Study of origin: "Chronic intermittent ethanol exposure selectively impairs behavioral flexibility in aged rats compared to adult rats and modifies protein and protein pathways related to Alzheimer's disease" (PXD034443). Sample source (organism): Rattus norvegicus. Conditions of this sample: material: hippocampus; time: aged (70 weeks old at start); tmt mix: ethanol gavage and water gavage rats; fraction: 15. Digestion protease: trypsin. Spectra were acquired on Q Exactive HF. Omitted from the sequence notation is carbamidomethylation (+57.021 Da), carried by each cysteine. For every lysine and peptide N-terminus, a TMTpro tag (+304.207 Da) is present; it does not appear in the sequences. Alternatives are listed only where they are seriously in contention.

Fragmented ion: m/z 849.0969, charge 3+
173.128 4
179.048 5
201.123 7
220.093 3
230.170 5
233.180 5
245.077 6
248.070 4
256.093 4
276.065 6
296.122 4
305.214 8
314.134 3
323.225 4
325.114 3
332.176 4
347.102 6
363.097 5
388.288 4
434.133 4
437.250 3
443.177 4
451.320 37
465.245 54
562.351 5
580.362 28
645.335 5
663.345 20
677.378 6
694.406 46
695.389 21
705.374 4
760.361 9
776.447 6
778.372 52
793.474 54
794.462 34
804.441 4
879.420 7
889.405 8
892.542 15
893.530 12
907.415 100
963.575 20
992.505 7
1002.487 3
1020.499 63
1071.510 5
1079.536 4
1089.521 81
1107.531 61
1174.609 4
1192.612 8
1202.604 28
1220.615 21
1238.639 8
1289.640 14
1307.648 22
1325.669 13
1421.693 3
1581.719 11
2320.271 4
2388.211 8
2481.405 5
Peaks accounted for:
y1: 451.320
y2: 580.362
y3: 694.406
y4: 793.474
y5: 892.542
y6: 963.575
y8: 1238.639
y9: 1325.669
y15++: 992.505
b1: 465.245
b3: 663.345
b4: 778.372
b5: 907.415
b6: 1020.499
b7: 1107.531
b8: 1220.615
b9: 1307.648
y2-H2O: 562.351
y3-NH3: 677.378
y4-NH3: 776.447
b3-H2O: 645.335
b4-H2O: 760.361
b5-H2O: 889.405
b6-H2O: 1002.487
b7-H2O: 1089.521
b8-H2O: 1202.604
b9-H2O: 1289.640
a1: 437.250
a5: 879.420
a7: 1079.536
int(LS-CO): 173.128
int(LS): 201.123
int(DE): 245.077
int(N(+0.98)C-CO): 248.070
int(N(+0.98)C): 276.065
int(PTD-H2O): 296.122
int(PTD): 314.134
int(N(+0.98)CA): 347.102
int(SN(+0.98)C): 363.097
int(SN(+0.98)CA): 434.133
int(PTDE): 443.177
tag ion: 305.214
Sequences that fit:
* CPTDELSLSN(+0.98)CAVVNEK (0.90)
Modifications: deamidation on N10
Elemental formula: C94[13C]14H179N23[15N]4O38S2
Calculated mass: 2544.2697 Da
Mass error: -0.3 ppm
Explained intensity: 84%
Backbone bonds with an ion: 15 of 16
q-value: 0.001
Measured neutral mass: 2544.269 Da
Order taken from the database: N10-C11